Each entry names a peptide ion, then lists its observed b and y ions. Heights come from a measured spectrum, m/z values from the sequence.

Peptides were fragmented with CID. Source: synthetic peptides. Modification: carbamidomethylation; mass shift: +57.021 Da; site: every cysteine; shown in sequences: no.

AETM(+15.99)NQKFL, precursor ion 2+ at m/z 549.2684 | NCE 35
201.087|10 b2
279.170|39 y2
302.135|3 b3
407.265|18 y3
410.187|12 b7²⁺
449.170|56 b4
483.721|100 b8²⁺
513.750|4 y8²⁺
535.324|4 y4
563.213|3 b5
649.367|11 y5
691.272|20 b6
796.402|8 y6
819.367|56 b7
897.450|28 y7
966.435|19 b8

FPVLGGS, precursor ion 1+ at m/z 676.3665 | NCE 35
245.128|16 b2
333.177|22 y4
344.197|73 b3
432.245|7 y5
457.281|100 b4
514.302|65 b5
529.298|30 y6
571.324|70 b6

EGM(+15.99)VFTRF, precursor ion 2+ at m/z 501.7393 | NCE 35
166.086|13 y1
322.187|25 y2
334.107|8 b3
335.190|1 y5²⁺
408.707|11 y6²⁺
419.200|27 b7²⁺
423.235|70 y3
433.175|8 b4
437.218|3 y7²⁺
570.303|100 y4
580.244|4 b5
669.372|26 y5
681.291|2 b6
837.392|8 b7

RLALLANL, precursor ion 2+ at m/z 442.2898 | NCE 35
132.102|9 y1
246.145|43 y2
270.192|2 b2
284.202|3 b5²⁺
317.182|43 y3
319.721|30 b6²⁺
341.230|9 b3
376.742|92 b7²⁺
430.266|20 y4
454.314|28 b4
543.350|5 y5
567.398|100 b5
614.387|2 y6
638.435|79 b6
752.478|75 b7

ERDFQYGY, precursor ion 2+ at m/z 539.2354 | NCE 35
182.081|44 y1
239.103|43 y2
274.627|1 b4²⁺
286.151|4 b2
401.178|4 b3
402.166|57 y3
420.188|3 b6²⁺
448.698|68 b7²⁺
530.225|100 y4
548.246|5 b4
676.305|59 b5
677.293|14 y5
792.320|4 y6
839.368|55 b6
896.390|62 b7

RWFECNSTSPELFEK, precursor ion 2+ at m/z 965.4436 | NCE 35
276.155|2 y2
343.188|2 b2
423.224|24 y3
490.256|7 b3
536.308|29 y4
576.283|3 y10²⁺
584.746|2 b9²⁺
619.299|26 b4
633.272|1 b10²⁺
656.298|1 y11²⁺
665.350|4 y5
697.793|10 b11²⁺
720.819|2 y12²⁺
754.335|11 b12²⁺
762.403|61 y6
779.329|8 b5
794.353|2 y13²⁺
827.870|7 b13²⁺
849.435|23 y7
887.393|2 y14²⁺
892.391|9 b14²⁺
893.372|18 b6
950.483|19 y8
980.404|9 b7
1037.515|14 y9
1081.452|32 b8
1151.558|23 y10
1168.484|100 b9
1265.537|2 b10
1311.589|15 y11
1394.579|68 b11
1440.631|4 y12
1507.663|51 b12
1587.700|4 y13
1654.732|36 b13
1773.779|4 y14
1783.774|31 b14

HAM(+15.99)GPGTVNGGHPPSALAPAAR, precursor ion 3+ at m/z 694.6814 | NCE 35
209.103|6 b2
243.145|1 y5²⁺
246.156|2 y2
255.610|1 b5²⁺
284.121|1 b6²⁺
299.687|1 y6²⁺
356.139|6 b3
413.160|2 b4
414.246|10 y4
427.248|8 y9²⁺
441.200|1 b9²⁺
469.711|1 b10²⁺
475.775|100 y10²⁺
485.283|9 y5
498.222|2 b11²⁺
510.213|2 b5
544.304|12 y11²⁺
567.234|48 b6
598.367|9 y6
601.325|15 y13²⁺
615.278|7 b13²⁺
658.347|32 y14²⁺
663.804|12 b14²⁺
668.282|9 b7
669.404|15 y7
707.881|4 y15²⁺
742.839|2 b16²⁺
756.436|3 y8
758.405|5 y16²⁺
767.350|4 b8
786.916|2 y17²⁺
799.381|4 b17²⁺
834.899|4 b18²⁺
835.442|9 y18²⁺
853.489|24 y9
863.953|33 y19²⁺
881.393|5 b9
918.944|3 b20²⁺
938.415|56 b10
950.542|79 y10
954.463|3 b21²⁺
972.989|10 y21²⁺
995.436|11 b11
1132.495|27 b12
1144.622|1 y12
1201.644|1 y13
1315.687|2 y14

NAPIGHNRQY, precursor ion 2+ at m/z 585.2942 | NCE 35
283.140|3 b3
387.686|2 y6²⁺
453.246|1 b5
466.241|2 y3
492.754|100 y8²⁺
494.757|13 b9²⁺
528.273|10 y9²⁺
580.284|3 y4
717.343|4 y5
774.364|12 y6
860.449|2 b8
887.448|2 y7
984.501|9 y8

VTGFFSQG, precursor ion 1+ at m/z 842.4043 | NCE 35
291.130|5 y3
405.213|5 b4
438.198|24 y4
552.282|50 b5
585.267|10 y5
639.314|15 b6
642.288|19 y6
743.336|5 y7
767.372|100 b7